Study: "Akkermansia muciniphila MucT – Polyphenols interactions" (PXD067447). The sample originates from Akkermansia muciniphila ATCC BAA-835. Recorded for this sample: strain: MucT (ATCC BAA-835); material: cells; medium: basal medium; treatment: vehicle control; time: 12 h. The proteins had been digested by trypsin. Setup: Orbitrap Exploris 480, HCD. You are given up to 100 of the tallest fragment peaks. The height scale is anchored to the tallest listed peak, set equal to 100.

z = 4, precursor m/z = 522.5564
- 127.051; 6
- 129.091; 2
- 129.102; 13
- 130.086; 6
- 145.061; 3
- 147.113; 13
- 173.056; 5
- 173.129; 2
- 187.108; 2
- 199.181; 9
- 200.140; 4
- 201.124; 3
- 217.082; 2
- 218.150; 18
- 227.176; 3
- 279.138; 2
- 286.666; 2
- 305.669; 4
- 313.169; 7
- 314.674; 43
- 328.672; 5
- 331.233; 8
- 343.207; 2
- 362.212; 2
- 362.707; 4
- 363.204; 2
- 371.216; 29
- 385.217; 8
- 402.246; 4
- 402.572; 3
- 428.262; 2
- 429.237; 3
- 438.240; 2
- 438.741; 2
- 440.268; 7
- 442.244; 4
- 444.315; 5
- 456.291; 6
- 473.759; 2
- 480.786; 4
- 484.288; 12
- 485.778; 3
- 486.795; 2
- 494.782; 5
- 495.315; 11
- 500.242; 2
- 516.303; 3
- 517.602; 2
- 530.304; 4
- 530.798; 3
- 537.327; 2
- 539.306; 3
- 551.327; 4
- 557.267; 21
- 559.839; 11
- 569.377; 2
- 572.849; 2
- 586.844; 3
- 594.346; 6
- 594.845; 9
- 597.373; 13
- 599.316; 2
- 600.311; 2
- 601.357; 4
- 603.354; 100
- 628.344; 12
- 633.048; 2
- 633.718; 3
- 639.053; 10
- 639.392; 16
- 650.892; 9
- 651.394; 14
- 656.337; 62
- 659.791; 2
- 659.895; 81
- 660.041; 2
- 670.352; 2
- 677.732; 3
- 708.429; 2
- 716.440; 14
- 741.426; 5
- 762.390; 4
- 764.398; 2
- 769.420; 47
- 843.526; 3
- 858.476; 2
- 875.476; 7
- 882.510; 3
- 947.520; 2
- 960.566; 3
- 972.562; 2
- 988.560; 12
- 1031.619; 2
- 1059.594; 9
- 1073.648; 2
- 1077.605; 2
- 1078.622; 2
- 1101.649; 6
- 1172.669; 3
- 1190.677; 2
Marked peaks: y1-H2O at 129.102, y1-NH3 at 130.086, a2 at 145.061, y1 at 147.113, b2 at 173.056, int. LL-CO at 199.181, y2-H2O at 200.140, y2-NH3 at 201.124, int. SE at 217.082, y2 at 218.150, int. LL at 227.176, b5(2+) at 279.138, b6(2+) at 328.672, y3 at 331.233, b7(2+) at 385.217, y10(3+) at 402.572, y11(3+) at 440.268, b4 at 442.244, y4 at 444.315, int. LRDV at 484.288, y8-NH3(2+) at 486.795, y8(2+) at 495.315, y9-NH3(2+) at 551.327, b5 at 557.267, y9(2+) at 559.839, y10-H2O(2+) at 594.346, y10-NH3(2+) at 594.845, y15(3+) at 601.357, y10(2+) at 603.354, a6 at 628.344, y16(3+) at 639.053, y16(3+) M+1 at 639.392, y11-H2O(2+) at 650.892, y11-H2O(2+) M+1 at 651.394, b6 at 656.337, y11(2+) at 659.895, y12(2+) at 716.440, a7 at 741.426, b7 at 769.420, b8 at 882.510, y9-NH3 at 1101.649
ID: GDLRDVLLSENRFKLLAK (99%)
Modified residues: none; Bonds covered: 13 of 17; From protein: Pyruvate flavodoxin/ferredoxin oxidoreductase domain protein (Amuc_0799, B2UQ98); Position in protein: 1138-1155